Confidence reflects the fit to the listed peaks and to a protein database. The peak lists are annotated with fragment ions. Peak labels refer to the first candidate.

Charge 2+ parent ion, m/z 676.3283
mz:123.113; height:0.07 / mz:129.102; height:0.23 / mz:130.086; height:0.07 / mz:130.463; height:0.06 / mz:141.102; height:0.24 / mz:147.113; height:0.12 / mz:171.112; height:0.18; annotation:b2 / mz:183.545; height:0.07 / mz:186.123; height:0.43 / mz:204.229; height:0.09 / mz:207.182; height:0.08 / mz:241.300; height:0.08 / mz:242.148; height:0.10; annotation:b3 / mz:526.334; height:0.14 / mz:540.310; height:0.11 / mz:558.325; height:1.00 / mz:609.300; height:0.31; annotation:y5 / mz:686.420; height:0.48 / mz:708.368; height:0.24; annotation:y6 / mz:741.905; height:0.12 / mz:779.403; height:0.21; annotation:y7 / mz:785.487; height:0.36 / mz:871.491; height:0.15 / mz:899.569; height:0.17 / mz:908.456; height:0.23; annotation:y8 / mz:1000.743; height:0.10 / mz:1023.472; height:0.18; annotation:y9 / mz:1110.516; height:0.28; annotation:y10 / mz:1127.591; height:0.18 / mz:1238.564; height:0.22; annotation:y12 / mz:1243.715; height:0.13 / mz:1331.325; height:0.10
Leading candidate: LGASDEAVYEAAR (0.99)
Modified residues: none
Theoretical neutral mass: 1350.6416 Da
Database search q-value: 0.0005
Organism: Drosophila melanogaster
Precursor neutral mass: 1350.642 Da

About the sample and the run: Organism(s): Drosophila melanogaster. Recorded for this sample: strain: S2 cell line; material: cells; extract: anti-HA immunoprecipitate, in-gel digest. Protein digestion was performed with trypsin. The instrument used was Orbitrap Fusion Lumos. Peaks come from MaxQuant's processed lists, in which most multiply charged fragments are given as 1+.